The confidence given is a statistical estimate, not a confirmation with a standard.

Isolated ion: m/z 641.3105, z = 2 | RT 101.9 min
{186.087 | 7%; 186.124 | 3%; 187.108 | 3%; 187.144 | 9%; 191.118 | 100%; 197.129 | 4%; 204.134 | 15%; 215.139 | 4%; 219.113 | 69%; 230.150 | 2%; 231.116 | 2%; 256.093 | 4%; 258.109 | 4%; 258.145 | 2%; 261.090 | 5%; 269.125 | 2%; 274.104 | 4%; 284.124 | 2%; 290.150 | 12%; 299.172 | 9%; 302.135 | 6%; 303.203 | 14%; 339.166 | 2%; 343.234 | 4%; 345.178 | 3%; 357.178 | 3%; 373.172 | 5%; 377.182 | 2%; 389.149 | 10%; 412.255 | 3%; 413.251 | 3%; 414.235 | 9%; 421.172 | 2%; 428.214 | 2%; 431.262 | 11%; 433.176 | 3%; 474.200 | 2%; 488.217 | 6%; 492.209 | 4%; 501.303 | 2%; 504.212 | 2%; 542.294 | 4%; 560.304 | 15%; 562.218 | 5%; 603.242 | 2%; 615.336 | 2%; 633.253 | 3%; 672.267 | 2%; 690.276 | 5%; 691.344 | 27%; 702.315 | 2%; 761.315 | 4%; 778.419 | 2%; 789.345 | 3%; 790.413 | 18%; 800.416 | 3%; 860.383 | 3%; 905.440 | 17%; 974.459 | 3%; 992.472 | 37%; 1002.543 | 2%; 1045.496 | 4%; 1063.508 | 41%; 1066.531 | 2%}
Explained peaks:
y2 204.134
y3 303.203
y4 431.262
y5 560.304
y6 691.344
y7 790.413
y8 905.440
y9 992.472
y10 1063.508
b2 219.113
b3 290.150
b4 377.182
b5 492.209
y2-H2O 186.124
y2-NH3 187.108
y4-H2O 413.251
y4-NH3 414.235
y5-H2O 542.294
y9-H2O 974.459
y10-H2O 1045.496
b5-H2O 474.200
a2 191.118
internal VM 231.116
internal ASD-H2O 256.093
internal EQ 258.109
internal ME 261.090
internal ASD 274.104
internal SDV-H2O 284.124
internal SDV 302.135
internal EQV-H2O 339.166
internal EQV 357.178
internal ASDV 373.172
internal MEQ 389.149
internal FASD 421.172
internal SDVM 433.176
internal VMEQ 488.217
Assignment: AFASDVMEQVGK (99%)
Modifications: none | Mass error: -0.5 ppm | Matched intensity: 83% | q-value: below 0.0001 | Species: Chlorobaculum tepidum | Order not fixed by the main ion series: A1-F2, G11-K12

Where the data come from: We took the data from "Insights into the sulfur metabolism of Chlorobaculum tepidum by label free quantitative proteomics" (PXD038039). Derived from Chlorobaculum tepidum TLS. Enzymatic digestion was performed using trypsin. How were the ions fragmented? By HCD.